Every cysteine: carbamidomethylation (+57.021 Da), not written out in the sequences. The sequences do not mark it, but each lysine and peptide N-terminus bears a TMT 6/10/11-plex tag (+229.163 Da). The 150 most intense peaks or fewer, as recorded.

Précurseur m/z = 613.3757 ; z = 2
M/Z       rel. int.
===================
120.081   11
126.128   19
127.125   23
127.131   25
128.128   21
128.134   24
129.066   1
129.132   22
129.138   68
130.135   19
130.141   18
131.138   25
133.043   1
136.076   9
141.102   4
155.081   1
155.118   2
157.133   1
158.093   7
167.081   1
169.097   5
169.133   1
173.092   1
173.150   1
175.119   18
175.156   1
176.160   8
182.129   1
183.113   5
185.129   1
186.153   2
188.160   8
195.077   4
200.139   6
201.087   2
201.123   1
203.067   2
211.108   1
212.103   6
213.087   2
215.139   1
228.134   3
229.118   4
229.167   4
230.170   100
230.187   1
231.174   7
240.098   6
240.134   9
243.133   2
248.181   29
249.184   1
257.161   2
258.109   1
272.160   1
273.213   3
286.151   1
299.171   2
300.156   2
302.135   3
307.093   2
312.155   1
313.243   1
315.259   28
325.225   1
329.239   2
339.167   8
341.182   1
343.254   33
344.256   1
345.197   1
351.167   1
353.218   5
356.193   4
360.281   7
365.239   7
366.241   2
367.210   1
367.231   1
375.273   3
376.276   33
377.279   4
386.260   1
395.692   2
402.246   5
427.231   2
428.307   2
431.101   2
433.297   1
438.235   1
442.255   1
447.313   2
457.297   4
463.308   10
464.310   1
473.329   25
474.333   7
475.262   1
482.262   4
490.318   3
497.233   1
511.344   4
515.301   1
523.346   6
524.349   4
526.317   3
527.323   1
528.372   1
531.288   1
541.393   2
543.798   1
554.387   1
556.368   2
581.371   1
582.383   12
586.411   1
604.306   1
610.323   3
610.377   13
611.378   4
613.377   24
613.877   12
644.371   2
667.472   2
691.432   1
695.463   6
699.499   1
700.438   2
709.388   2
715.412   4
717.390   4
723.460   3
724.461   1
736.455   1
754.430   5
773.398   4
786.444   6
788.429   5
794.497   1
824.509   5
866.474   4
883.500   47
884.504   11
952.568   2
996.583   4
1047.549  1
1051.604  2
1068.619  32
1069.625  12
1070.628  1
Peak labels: y1 175.119, y3 402.246, y4 531.288, y5 644.371, y6 715.412, y7 786.444, y8 883.500, y8++ 442.255, b1 343.254, b3 511.344, b4 582.383, b5 695.463, b6 824.509, b7 952.568, y1-NH3 158.093, y2-NH3 257.161, y8-NH3 866.474, a1 315.259, a4 554.387, a5 667.472, prec++ 613.377, internal PAA 240.134, internal PAAL 353.218, internal PAALE 482.262, internal PAALEQ 610.323, cleaved tag 230.170, tag reporter 126.128, tag reporter 127.125, tag reporter 127.131, tag reporter 128.128, tag reporter 128.134, tag reporter 129.132, tag reporter 129.138, tag reporter 130.135, tag reporter 130.141, tag reporter 131.138, cleaved tag isotope 231.174, b1 isotope 344.256, prec++ isotope 613.877, y8 isotope 884.504
Matches:
  LPAALEQVR (confidence 99%)
Mods: only the fixed ones | Molecular formula: C52[13C]4H97N14[15N]O15 | Calculated monoisotopic mass: 1224.7393 Da | Precursor error: -2.0 ppm | Bonds covered: 8 of 8 | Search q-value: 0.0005 | From protein: Next to BRCA1 gene 1 protein (NBR1, Q14596) | Species: Homo sapiens | Order not fixed by the main ion series: none

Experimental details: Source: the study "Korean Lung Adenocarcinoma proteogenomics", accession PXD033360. Origin (species): Homo sapiens. The sample: material: lung tissue; clinical group: never-smoker lung adenocarcinoma without EGFR or ALK alteration; extract: tryptic peptides, high-pH reversed-phase fraction, global proteome; fraction: 7. The protease used was trypsin. The instrument was Q Exactive, and the fragmentation method was HCD.